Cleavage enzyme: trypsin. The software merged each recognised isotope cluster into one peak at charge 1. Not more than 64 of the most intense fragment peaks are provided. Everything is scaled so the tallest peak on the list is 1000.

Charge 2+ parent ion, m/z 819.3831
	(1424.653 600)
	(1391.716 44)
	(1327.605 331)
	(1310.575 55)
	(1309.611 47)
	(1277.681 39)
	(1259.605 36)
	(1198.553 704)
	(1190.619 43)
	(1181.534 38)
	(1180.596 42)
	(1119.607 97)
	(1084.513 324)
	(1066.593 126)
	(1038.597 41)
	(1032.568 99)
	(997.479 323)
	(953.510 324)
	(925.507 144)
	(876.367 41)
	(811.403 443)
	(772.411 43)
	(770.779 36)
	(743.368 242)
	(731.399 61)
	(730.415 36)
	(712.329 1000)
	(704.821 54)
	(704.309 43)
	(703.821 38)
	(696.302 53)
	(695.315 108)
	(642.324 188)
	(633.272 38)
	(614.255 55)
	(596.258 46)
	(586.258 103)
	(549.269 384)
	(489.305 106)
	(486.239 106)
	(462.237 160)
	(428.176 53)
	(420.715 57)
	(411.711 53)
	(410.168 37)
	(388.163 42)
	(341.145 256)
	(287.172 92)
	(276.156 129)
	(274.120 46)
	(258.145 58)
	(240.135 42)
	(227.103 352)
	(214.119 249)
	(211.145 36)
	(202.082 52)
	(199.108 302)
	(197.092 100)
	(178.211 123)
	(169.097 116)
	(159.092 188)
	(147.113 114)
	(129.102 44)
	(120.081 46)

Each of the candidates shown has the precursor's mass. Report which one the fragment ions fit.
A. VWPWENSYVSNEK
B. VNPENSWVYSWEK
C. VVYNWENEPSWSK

B: VNPENSWVYSWEK.

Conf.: very high, 99%
Fragment annotation: y5 at 712.329, y9 at 1198.553, y11 at 1424.653, y6 at 811.403, y4 at 549.269, internal-PE at 227.103, y10 at 1327.605, y8 at 1084.513, y7 at 997.479, internal-PE-CO at 199.108, internal-NPE at 341.145, b2 at 214.119, Imm-W at 159.092, y3 at 462.237, y2 at 276.156, y1 at 147.113, b2-NH3 at 197.092, y2-H2O at 258.145, y10-NH3 at 1310.575, internal-PENSW at 614.255, internal-PENS at 428.176, internal-NS at 202.082, internal-SW at 274.120, y1-H2O at 129.102, y11-NH3^2 at 704.309, internal-NSW at 388.163, y11-H2O^2 at 703.821, y9-NH3 at 1181.534